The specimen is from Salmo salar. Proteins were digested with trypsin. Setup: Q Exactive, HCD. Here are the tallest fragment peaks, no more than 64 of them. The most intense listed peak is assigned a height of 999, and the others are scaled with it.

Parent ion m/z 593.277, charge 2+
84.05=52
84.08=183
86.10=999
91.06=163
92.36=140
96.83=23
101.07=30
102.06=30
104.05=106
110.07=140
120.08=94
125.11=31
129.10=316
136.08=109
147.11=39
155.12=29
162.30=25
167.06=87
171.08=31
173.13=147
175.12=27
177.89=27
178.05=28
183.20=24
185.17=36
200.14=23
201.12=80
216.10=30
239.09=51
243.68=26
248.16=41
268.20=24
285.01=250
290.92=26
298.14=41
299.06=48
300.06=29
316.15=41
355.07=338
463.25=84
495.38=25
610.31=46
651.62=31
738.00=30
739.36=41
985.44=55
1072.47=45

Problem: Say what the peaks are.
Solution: E-H2O immonium at 84.05, K-NH3 immonium at 84.08, L/I immonium at 86.10, E immonium at 102.06, M immonium at 104.05, F immonium at 120.08, y(1)-H2O at 129.10, y(1) at 147.11, a(2) at 173.13, b(2) at 201.12, internal TN at 216.10, y(2) at 248.16, b(3)-H2O at 298.14, b(3) at 316.15, y(4) at 463.25, y(5) at 610.31, y(6) at 739.36, y(8) at 985.44, y(9) at 1072.47

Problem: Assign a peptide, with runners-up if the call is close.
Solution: LSDMEFTNTK
Certainty: very strong, 99%
Not ruled out: none found